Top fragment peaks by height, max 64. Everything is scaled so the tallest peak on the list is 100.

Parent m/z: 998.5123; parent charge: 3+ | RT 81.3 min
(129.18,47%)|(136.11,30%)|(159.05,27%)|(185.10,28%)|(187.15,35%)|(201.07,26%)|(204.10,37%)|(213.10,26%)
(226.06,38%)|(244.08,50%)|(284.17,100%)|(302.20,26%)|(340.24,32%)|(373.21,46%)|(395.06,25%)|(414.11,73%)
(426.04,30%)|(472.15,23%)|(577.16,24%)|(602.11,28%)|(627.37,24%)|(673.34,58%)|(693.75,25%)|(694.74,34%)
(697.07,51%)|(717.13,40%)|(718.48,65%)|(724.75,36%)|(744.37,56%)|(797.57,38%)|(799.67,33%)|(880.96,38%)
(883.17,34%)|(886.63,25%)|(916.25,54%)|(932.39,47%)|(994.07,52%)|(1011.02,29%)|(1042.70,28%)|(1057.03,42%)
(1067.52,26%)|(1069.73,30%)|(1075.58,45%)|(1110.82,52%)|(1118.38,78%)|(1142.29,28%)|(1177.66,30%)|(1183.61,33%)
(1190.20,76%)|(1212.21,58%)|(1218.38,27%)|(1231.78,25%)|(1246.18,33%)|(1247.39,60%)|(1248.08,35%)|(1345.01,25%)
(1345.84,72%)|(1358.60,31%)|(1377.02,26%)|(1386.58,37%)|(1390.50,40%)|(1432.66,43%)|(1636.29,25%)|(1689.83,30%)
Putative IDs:
#1 STLAQNGSPVYSVAWSPDSEKVLYPLGK - 99%
Formula: C136H209N33O43 | Monoisotopic mass: 2992.5182 Da | Error: -1.0 ppm | Share of listed intensity explained: 30% | Bonds covered: 12 of 27 | Protein match: Intraflagellar transport protein 80 homolog (ift80.L, A0A1L8GAT4) | Location: 141-168 | Species: Xenopus laevis | Precursor neutral mass: 2992.515 Da | Residues whose order the peaks leave open: S1-L3, G7-P9, V10-V13, A14-W15, P17-K21, V22-L23, P25-L26, G27-K28
Explained peaks: 136.11: imm. Y; 159.05: imm. W; 204.10: y2; 302.20: b3; 373.21: b4; 395.06: y7^2; 414.11: y4; 577.16: y5; 673.34: y12^2 or y6-17; 1011.02: y18-18^2; 1069.73: y19^2; 1118.38: b11 or y20^2; 1190.20: y22^2; 1247.39: y23^2; 1345.84: y12; 1432.66: y13; 1689.83: y15

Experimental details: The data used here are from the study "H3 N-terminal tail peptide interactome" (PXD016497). Source organism: Xenopus laevis. Streptavidin beads carrying biotinylated H3.3 tail peptides incubated with interphase or mitotic egg extracts, washed, on-bead trypsin/LysC digestion, C18 StageTip desalting; RSLCnano nanoLC coupled to an Orbitrap Fusion Tribrid; Sequest HF search (Proteome Discoverer). The sample: material: egg extract; extract: biotinylated H3.3 N-terminal tail peptide pull-down, streptavidin beads. The digesting enzyme was trypsin. Fragmentation | HCD. The fragment scans are low resolution (about ±0.5 m/z).